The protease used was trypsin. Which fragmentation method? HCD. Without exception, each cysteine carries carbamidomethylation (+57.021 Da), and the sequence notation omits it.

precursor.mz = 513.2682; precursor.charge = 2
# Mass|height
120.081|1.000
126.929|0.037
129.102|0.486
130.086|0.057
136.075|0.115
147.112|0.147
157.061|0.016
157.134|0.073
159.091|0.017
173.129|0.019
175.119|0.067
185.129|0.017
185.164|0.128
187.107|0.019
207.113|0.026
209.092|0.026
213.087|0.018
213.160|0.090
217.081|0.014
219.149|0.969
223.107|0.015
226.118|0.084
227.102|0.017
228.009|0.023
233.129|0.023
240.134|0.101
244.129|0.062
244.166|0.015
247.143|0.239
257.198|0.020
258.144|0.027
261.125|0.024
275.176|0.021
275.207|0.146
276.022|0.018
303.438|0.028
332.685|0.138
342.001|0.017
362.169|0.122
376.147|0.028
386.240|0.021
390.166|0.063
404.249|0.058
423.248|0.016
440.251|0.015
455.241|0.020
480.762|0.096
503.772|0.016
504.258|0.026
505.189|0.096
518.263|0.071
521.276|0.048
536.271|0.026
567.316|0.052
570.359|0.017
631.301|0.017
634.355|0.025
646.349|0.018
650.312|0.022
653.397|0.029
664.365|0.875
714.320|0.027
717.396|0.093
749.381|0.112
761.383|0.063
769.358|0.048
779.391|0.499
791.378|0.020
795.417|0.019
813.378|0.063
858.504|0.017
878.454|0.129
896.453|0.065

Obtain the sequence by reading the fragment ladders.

Precursor record: m/z 513.2682 | charge 2+ | neutral mass 1024.522 Da.

Here is the y series, read from the C-terminus and starting from water plus a proton (19.018):
y1 147.112: +128.094 = K
y2 275.207: +128.095 = K
y3 404.249: +129.042 = E
y4 567.316: +163.067 = Y
y5 664.365: +97.049 = P
y6 779.391: +115.026 = D
y7 878.454: +99.063 = V
Interval from the last y ion to the full peptide (MH+): 147.08 = F

The b ions, taken from the N-terminus, build up from a proton (1.007):
b2 247.143: +246.136 = a gap, perhaps F + V
b3 362.169: +115.026 = D

It matches FVDPYEKK, which is 1024.523 Da by calculation.

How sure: 99%
Fragment annotation:
Imm-F 120.081
y1-H2O+ 129.102
y1-NH3+ 130.086
Imm-Y 136.075
y1+ 147.112
int DP 213.087
a2+ 219.149
int PY-CO 233.129
int EK-H2O 240.134
b2+ 247.143
y2-H2O+ 257.198
int EK 258.144
int PY 261.125
y2+ 275.207
y5++ 332.685
b3+ 362.169
int DPY 376.147
y3-H2O+ 386.240
int PYE 390.166
y3+ 404.249
precursor-H2O++ 504.258
int DPYE 505.189
int PYEK 518.263
y4+ 567.316
y5-H2O+ 646.349
y5+ 664.365
y6-H2O+ 761.383
y6+ 779.391
y7+ 878.454